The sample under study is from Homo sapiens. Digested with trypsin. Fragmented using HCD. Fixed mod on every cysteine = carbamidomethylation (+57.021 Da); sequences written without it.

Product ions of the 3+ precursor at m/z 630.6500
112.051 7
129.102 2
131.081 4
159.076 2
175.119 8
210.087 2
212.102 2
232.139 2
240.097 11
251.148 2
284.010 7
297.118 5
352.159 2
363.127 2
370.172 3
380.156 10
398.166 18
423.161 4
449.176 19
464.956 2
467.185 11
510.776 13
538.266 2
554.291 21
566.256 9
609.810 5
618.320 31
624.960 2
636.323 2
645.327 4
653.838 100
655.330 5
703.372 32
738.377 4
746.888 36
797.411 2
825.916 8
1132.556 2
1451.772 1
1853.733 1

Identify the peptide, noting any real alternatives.
[Gln->pyro-Glu]-QQGTSVAQSGAQAPGRAHR (99%)

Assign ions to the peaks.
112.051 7 none
129.102 2 none
131.081 4 internal GT-CO
159.076 2 internal GT
175.119 8 y1+
210.087 2 none
212.102 2 a2+
232.139 2 none
240.097 11 b2+
251.148 2 none
284.010 7 none
297.118 5 b3+
352.159 2 none
363.127 2 none
370.172 3 a4+
380.156 10 b4-H2O+
398.166 18 b4+
423.161 4 none
449.176 19 none
464.956 2 none
467.185 11 b5-H2O+
510.776 13 y10++
538.266 2 none
554.291 21 y11++
566.256 9 b6-H2O+
609.810 5 y12-NH3++
618.320 31 y12++
624.960 2 none
636.323 2 none
645.327 4 y13-NH3++
653.838 100 y13++
655.330 5 none
703.372 32 y14++
738.377 4 y15-NH3++
746.888 36 y15++
797.411 2 y16++
825.916 8 y17++
1132.556 2 none
1451.772 1 none
1853.733 1 none

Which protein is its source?
DNA-binding protein REPIN1 (REPIN1, Q9BWE0), residues 40 to 58.